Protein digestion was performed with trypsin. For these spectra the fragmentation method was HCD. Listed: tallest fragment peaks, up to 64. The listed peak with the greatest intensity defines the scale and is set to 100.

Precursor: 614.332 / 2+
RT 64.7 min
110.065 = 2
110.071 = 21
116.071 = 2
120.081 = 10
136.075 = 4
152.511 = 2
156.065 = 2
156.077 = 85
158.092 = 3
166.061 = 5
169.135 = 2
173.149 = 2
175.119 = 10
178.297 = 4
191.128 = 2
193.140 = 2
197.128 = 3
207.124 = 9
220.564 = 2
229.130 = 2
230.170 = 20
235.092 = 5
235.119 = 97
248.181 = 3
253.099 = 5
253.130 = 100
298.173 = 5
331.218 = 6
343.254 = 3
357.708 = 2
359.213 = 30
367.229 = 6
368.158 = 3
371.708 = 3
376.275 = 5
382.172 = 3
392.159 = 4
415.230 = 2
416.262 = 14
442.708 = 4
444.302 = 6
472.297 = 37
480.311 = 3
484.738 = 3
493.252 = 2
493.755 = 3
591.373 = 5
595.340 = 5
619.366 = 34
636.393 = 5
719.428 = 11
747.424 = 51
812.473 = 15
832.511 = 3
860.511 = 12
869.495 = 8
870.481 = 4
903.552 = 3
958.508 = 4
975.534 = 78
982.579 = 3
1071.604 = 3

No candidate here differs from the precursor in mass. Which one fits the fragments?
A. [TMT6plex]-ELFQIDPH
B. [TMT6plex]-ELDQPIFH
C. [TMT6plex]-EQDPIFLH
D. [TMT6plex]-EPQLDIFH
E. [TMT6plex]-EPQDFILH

A

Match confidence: 99%
Peak identities: 253.130 [y2], 235.119 [y2-H2O], 156.077 [y1], 975.534 [b6], 747.424 [b4], 472.297 [b2], 619.366 [b3], 359.213 [b1], 110.071 [imm(H)], 230.170 [tag ion], 860.511 [b5], 719.428 [a4], 120.081 [imm(F)], 444.302 [a2], 331.218 [a1], 591.373 [a3], 958.508 [b6-NH3], 832.511 [a5], 368.158 [y3]